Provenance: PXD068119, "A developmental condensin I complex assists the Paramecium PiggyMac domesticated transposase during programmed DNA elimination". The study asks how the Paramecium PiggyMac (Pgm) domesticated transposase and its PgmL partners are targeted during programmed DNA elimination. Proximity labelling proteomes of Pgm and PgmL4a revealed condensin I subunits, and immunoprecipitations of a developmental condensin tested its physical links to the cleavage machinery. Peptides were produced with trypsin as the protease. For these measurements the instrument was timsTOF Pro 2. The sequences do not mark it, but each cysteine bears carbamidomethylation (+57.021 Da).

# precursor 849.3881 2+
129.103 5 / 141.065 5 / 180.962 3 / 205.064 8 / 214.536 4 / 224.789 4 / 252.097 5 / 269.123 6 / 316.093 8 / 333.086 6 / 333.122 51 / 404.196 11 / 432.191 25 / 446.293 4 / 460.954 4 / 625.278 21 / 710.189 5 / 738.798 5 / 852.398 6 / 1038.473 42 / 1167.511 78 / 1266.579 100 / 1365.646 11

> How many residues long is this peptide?
The peptide has 15 residues.

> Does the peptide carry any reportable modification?
Yes, the peptide is modified: oxidation on M1.

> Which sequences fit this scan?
{"M[+15.9949]GQVVEADNLGEEYK": "99%"}

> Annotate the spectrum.
129.103: y1-H2O
141.065: b2-CH4SO
205.064: b2
269.123: b3-CH4SO
316.093: b3-NH3
333.122: b3
404.196: a4
432.191: b4
625.278: y5
852.398: y7
1038.473: y9
1167.511: y10
1266.579: y11
1365.646: y12

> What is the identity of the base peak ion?
The peak at m/z 1266.579 is assigned to y11, which represents the last 11 residues (VEADNLGEEYK), charge 1+.

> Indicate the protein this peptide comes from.
40S ribosomal protein S6 (GSPATT00010503001, A0CU37), residues 32 to 46 (not unique: other genes encoding it, 4).